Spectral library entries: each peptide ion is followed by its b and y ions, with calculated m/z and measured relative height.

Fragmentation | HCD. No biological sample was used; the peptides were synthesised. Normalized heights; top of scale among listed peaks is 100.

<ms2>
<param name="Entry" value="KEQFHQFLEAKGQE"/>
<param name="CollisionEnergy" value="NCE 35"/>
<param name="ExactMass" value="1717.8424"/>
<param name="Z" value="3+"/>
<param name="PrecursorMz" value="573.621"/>
<peak_list>
  <pt m_z="148.060" intensity="32" ion="y1"/>
  <pt m_z="258.145" intensity="6" ion="b2"/>
  <pt m_z="333.140" intensity="8" ion="y3"/>
  <pt m_z="335.669" intensity="42" ion="b5++"/>
  <pt m_z="386.203" intensity="24" ion="b3"/>
  <pt m_z="399.698" intensity="100" ion="b6++"/>
  <pt m_z="461.235" intensity="58" ion="y4"/>
  <pt m_z="473.233" intensity="37" ion="b7++"/>
  <pt m_z="529.775" intensity="15" ion="b8++"/>
  <pt m_z="532.273" intensity="53" ion="y5"/>
  <pt m_z="533.272" intensity="24" ion="b4"/>
  <pt m_z="593.796" intensity="15" ion="y10++"/>
  <pt m_z="594.296" intensity="24" ion="b9++"/>
  <pt m_z="629.814" intensity="18" ion="b10++"/>
  <pt m_z="661.315" intensity="44" ion="y6"/>
  <pt m_z="667.330" intensity="5" ion="y11++"/>
  <pt m_z="670.331" intensity="89" ion="b5"/>
  <pt m_z="722.373" intensity="11" ion="b12++"/>
  <pt m_z="731.360" intensity="3" ion="y12++"/>
  <pt m_z="774.399" intensity="44" ion="y7"/>
  <pt m_z="795.881" intensity="10" ion="y13++"/>
  <pt m_z="798.389" intensity="15" ion="b6"/>
  <pt m_z="921.468" intensity="23" ion="y8"/>
  <pt m_z="945.458" intensity="6" ion="b7"/>
  <pt m_z="1049.526" intensity="3" ion="y9"/>
  <pt m_z="1058.542" intensity="3" ion="b8"/>
  <pt m_z="1186.585" intensity="3" ion="y10"/>
  <pt m_z="1187.584" intensity="5" ion="b9"/>
  <pt m_z="1258.621" intensity="5" ion="b10"/>
</peak_list>
</ms2>

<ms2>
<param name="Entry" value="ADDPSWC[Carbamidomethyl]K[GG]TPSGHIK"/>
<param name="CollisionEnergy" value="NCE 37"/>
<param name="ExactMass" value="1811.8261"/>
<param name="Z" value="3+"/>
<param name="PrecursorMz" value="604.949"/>
<peak_list>
  <pt m_z="147.113" intensity="16" ion="y1"/>
  <pt m_z="187.071" intensity="43" ion="b2"/>
  <pt m_z="260.197" intensity="13" ion="y2"/>
  <pt m_z="302.098" intensity="20" ion="b3"/>
  <pt m_z="319.685" intensity="10" ion="y6++"/>
  <pt m_z="397.256" intensity="10" ion="y3"/>
  <pt m_z="454.277" intensity="11" ion="y4"/>
  <pt m_z="541.309" intensity="17" ion="y5"/>
  <pt m_z="571.293" intensity="3" ion="y9++"/>
  <pt m_z="638.362" intensity="100" ion="y6"/>
  <pt m_z="664.332" intensity="3" ion="y10++"/>
  <pt m_z="672.262" intensity="3" ion="b6"/>
  <pt m_z="739.410" intensity="31" ion="y7"/>
  <pt m_z="756.375" intensity="8" ion="y12++"/>
  <pt m_z="777.326" intensity="2" ion="b13++"/>
  <pt m_z="981.548" intensity="16" ion="y8"/>
  <pt m_z="1141.578" intensity="18" ion="y9"/>
  <pt m_z="1327.658" intensity="6" ion="y10"/>
  <pt m_z="1414.690" intensity="3" ion="y11"/>
</peak_list>
</ms2>

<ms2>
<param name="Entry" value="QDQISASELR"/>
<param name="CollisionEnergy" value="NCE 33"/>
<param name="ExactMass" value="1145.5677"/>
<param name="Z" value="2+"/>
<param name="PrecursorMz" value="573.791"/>
<peak_list>
  <pt m_z="175.119" intensity="9" ion="y1"/>
  <pt m_z="244.093" intensity="19" ion="b2"/>
  <pt m_z="288.203" intensity="19" ion="y2"/>
  <pt m_z="372.151" intensity="17" ion="b3"/>
  <pt m_z="417.246" intensity="3" ion="y3"/>
  <pt m_z="485.235" intensity="1" ion="b4"/>
  <pt m_z="504.278" intensity="16" ion="y4"/>
  <pt m_z="575.315" intensity="24" ion="y5"/>
  <pt m_z="662.347" intensity="100" ion="y6"/>
  <pt m_z="775.431" intensity="27" ion="y7"/>
  <pt m_z="903.489" intensity="16" ion="y8"/>
  <pt m_z="1018.516" intensity="7" ion="y9"/>
</peak_list>
</ms2>

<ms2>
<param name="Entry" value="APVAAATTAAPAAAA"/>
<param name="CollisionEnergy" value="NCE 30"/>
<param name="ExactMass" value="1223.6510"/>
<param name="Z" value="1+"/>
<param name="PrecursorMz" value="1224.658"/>
<peak_list>
  <pt m_z="268.166" intensity="30" ion="b3"/>
  <pt m_z="339.203" intensity="100" ion="b4"/>
  <pt m_z="400.219" intensity="45" ion="y5"/>
  <pt m_z="410.240" intensity="84" ion="b5"/>
  <pt m_z="481.277" intensity="95" ion="b6"/>
  <pt m_z="582.325" intensity="30" ion="b7"/>
  <pt m_z="683.372" intensity="58" ion="b8"/>
  <pt m_z="754.409" intensity="90" ion="b9"/>
  <pt m_z="825.446" intensity="29" ion="b10"/>
</peak_list>
</ms2>

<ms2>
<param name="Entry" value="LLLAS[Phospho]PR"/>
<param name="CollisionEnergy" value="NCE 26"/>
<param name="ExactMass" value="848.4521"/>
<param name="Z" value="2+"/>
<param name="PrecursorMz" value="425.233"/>
<peak_list>
  <pt m_z="175.119" intensity="2" ion="y1"/>
  <pt m_z="227.175" intensity="53" ion="b2"/>
  <pt m_z="272.172" intensity="31" ion="y2"/>
  <pt m_z="312.149" intensity="11" ion="y5++"/>
  <pt m_z="340.259" intensity="4" ion="b3"/>
  <pt m_z="368.691" intensity="4" ion="y6++"/>
  <pt m_z="439.170" intensity="6" ion="y3"/>
  <pt m_z="510.207" intensity="23" ion="y4"/>
  <pt m_z="623.291" intensity="100" ion="y5"/>
  <pt m_z="736.375" intensity="19" ion="y6"/>
</peak_list>
</ms2>

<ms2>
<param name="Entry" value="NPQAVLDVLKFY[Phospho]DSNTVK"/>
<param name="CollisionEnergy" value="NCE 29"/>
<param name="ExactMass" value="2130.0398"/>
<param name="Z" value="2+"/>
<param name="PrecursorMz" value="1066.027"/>
<peak_list>
  <pt m_z="147.113" intensity="14" ion="y1"/>
  <pt m_z="246.181" intensity="19" ion="y2"/>
  <pt m_z="340.162" intensity="47" ion="b3"/>
  <pt m_z="347.229" intensity="17" ion="y3"/>
  <pt m_z="411.199" intensity="84" ion="b4"/>
  <pt m_z="510.267" intensity="78" ion="b5"/>
  <pt m_z="548.304" intensity="56" ion="y5"/>
  <pt m_z="623.351" intensity="41" ion="b6"/>
  <pt m_z="738.378" intensity="36" ion="b7"/>
  <pt m_z="837.446" intensity="52" ion="b8"/>
  <pt m_z="860.932" intensity="16" ion="y14++"/>
  <pt m_z="892.916" intensity="13" ion="b15++"/>
  <pt m_z="896.450" intensity="40" ion="y15++"/>
  <pt m_z="906.360" intensity="40" ion="y7"/>
  <pt m_z="943.440" intensity="38" ion="b16++"/>
  <pt m_z="950.531" intensity="19" ion="b9"/>
  <pt m_z="960.479" intensity="64" ion="y16++"/>
  <pt m_z="1009.006" intensity="100" ion="y17++"/>
  <pt m_z="1053.429" intensity="64" ion="y8"/>
  <pt m_z="1181.524" intensity="60" ion="y9"/>
  <pt m_z="1294.608" intensity="52" ion="y10"/>
  <pt m_z="1393.676" intensity="30" ion="y11"/>
  <pt m_z="1508.703" intensity="57" ion="y12"/>
  <pt m_z="1621.787" intensity="51" ion="y13"/>
</peak_list>
</ms2>

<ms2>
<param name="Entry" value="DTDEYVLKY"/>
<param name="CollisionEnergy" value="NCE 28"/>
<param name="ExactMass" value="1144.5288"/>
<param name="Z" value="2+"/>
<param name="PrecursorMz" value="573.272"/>
<peak_list>
  <pt m_z="182.081" intensity="44" ion="y1"/>
  <pt m_z="217.082" intensity="57" ion="b2"/>
  <pt m_z="310.176" intensity="95" ion="y2"/>
  <pt m_z="332.109" intensity="20" ion="b3"/>
  <pt m_z="423.260" intensity="46" ion="y3"/>
  <pt m_z="461.151" intensity="28" ion="b4"/>
  <pt m_z="515.758" intensity="3" ion="y8++"/>
  <pt m_z="522.329" intensity="31" ion="y4"/>
  <pt m_z="624.215" intensity="30" ion="b5"/>
  <pt m_z="685.392" intensity="49" ion="y5"/>
  <pt m_z="723.283" intensity="37" ion="b6"/>
  <pt m_z="814.435" intensity="28" ion="y6"/>
  <pt m_z="836.367" intensity="14" ion="b7"/>
  <pt m_z="929.461" intensity="100" ion="y7"/>
  <pt m_z="1030.509" intensity="1" ion="y8"/>
</peak_list>
</ms2>

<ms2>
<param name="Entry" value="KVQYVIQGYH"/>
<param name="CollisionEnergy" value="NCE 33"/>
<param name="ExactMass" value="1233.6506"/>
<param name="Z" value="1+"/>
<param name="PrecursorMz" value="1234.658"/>
<peak_list>
  <pt m_z="156.077" intensity="100" ion="y1"/>
  <pt m_z="228.171" intensity="6" ion="b2"/>
  <pt m_z="319.140" intensity="25" ion="y2"/>
  <pt m_z="356.229" intensity="30" ion="b3"/>
  <pt m_z="376.162" intensity="48" ion="y3"/>
  <pt m_z="504.220" intensity="33" ion="y4"/>
  <pt m_z="519.293" intensity="26" ion="b4"/>
  <pt m_z="617.304" intensity="64" ion="y5"/>
  <pt m_z="618.361" intensity="44" ion="b5"/>
  <pt m_z="716.373" intensity="16" ion="y6"/>
  <pt m_z="731.445" intensity="33" ion="b6"/>
  <pt m_z="859.504" intensity="14" ion="b7"/>
  <pt m_z="879.436" intensity="8" ion="y7"/>
  <pt m_z="916.525" intensity="8" ion="b8"/>
  <pt m_z="1079.588" intensity="7" ion="b9"/>
</peak_list>
</ms2>

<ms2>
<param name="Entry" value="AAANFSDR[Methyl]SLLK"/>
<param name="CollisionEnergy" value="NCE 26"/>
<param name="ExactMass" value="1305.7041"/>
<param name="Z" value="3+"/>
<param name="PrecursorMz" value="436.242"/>
<peak_list>
  <pt m_z="143.081" intensity="17" ion="b2"/>
  <pt m_z="147.113" intensity="6" ion="y1"/>
  <pt m_z="214.119" intensity="2" ion="b3"/>
  <pt m_z="260.197" intensity="3" ion="y2"/>
  <pt m_z="416.748" intensity="4" ion="y7++"/>
  <pt m_z="490.282" intensity="13" ion="y8++"/>
  <pt m_z="547.304" intensity="27" ion="y9++"/>
  <pt m_z="582.822" intensity="100" ion="y10++"/>
  <pt m_z="618.341" intensity="36" ion="y11++"/>
  <pt m_z="630.430" intensity="2" ion="y5"/>
  <pt m_z="745.457" intensity="1" ion="y6"/>
  <pt m_z="832.489" intensity="5" ion="y7"/>
  <pt m_z="979.557" intensity="2" ion="y8"/>
</peak_list>
</ms2>

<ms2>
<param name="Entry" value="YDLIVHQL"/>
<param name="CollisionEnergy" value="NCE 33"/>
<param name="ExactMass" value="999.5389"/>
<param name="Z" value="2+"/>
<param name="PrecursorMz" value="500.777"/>
<peak_list>
  <pt m_z="132.102" intensity="14" ion="y1"/>
  <pt m_z="260.160" intensity="23" ion="y2"/>
  <pt m_z="279.098" intensity="93" ion="b2"/>
  <pt m_z="392.182" intensity="23" ion="b3"/>
  <pt m_z="397.219" intensity="100" ion="y3"/>
  <pt m_z="496.288" intensity="52" ion="y4"/>
  <pt m_z="505.266" intensity="2" ion="b4"/>
  <pt m_z="609.372" intensity="35" ion="y5"/>
  <pt m_z="722.456" intensity="44" ion="y6"/>
  <pt m_z="837.483" intensity="34" ion="y7"/>
</peak_list>
</ms2>

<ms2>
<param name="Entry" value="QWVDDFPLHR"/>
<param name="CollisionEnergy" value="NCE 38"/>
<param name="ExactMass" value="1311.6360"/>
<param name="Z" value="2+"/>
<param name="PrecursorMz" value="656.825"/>
<peak_list>
  <pt m_z="175.119" intensity="50" ion="y1"/>
  <pt m_z="312.178" intensity="14" ion="y2"/>
  <pt m_z="315.145" intensity="10" ion="b2"/>
  <pt m_z="335.195" intensity="2" ion="y5++"/>
  <pt m_z="414.214" intensity="4" ion="b3"/>
  <pt m_z="425.262" intensity="8" ion="y3"/>
  <pt m_z="522.315" intensity="60" ion="y4"/>
  <pt m_z="669.383" intensity="100" ion="y5"/>
  <pt m_z="784.410" intensity="35" ion="y6"/>
  <pt m_z="899.437" intensity="47" ion="y7"/>
  <pt m_z="998.505" intensity="43" ion="y8"/>
  <pt m_z="1184.585" intensity="3" ion="y9"/>
</peak_list>
</ms2>

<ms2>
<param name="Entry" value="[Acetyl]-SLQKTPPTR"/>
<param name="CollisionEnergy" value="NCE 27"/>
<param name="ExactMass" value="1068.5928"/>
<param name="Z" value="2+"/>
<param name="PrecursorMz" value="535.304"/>
<peak_list>
  <pt m_z="175.119" intensity="6" ion="y1"/>
  <pt m_z="243.134" intensity="11" ion="b2"/>
  <pt m_z="350.211" intensity="6" ion="y6++"/>
  <pt m_z="371.193" intensity="13" ion="b3"/>
  <pt m_z="373.219" intensity="5" ion="y3"/>
  <pt m_z="414.240" intensity="15" ion="y7++"/>
  <pt m_z="470.272" intensity="100" ion="y4"/>
  <pt m_z="470.782" intensity="17" ion="y8++"/>
  <pt m_z="499.287" intensity="7" ion="b4"/>
  <pt m_z="571.320" intensity="79" ion="y5"/>
  <pt m_z="600.335" intensity="29" ion="b5"/>
  <pt m_z="699.415" intensity="51" ion="y6"/>
  <pt m_z="827.473" intensity="15" ion="y7"/>
  <pt m_z="895.488" intensity="3" ion="b8"/>
</peak_list>
</ms2>